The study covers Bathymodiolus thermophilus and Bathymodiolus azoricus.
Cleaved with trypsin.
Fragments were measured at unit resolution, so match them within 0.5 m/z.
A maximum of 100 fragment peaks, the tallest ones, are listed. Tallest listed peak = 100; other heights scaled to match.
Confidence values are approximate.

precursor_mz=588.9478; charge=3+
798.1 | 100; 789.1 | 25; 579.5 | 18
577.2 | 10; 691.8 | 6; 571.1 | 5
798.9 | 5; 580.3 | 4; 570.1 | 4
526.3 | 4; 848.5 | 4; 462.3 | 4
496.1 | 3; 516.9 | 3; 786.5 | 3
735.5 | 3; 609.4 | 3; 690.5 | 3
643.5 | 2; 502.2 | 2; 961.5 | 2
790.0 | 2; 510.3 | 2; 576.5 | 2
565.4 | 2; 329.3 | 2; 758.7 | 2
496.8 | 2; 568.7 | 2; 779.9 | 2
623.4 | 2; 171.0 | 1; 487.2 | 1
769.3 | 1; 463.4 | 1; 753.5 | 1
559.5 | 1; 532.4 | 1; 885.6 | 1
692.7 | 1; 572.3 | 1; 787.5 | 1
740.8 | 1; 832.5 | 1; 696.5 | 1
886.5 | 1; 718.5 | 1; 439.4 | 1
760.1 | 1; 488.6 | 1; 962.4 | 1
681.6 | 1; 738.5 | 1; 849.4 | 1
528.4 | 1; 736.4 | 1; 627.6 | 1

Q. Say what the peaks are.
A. {"y4": 462.3, "y5": 609.4, "y13(2+)": 690.5, "y16(2+)": 798.1, "y7-18": 735.5, "y16-18(2+)": 789.1, "b13-18(2+)": 570.1, "b14-18(2+)": 643.5, "y4 M+1": 463.4, "y7-18 M+1": 736.4}

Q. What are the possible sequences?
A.
1) AVGGTPHAFSSGSFTEGR - near certain, 99%

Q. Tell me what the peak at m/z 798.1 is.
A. At m/z 798.1 the ion is y16(2+), which denotes the last 16 residues (GGTPHAFSSGSFTEGR), charge 2+.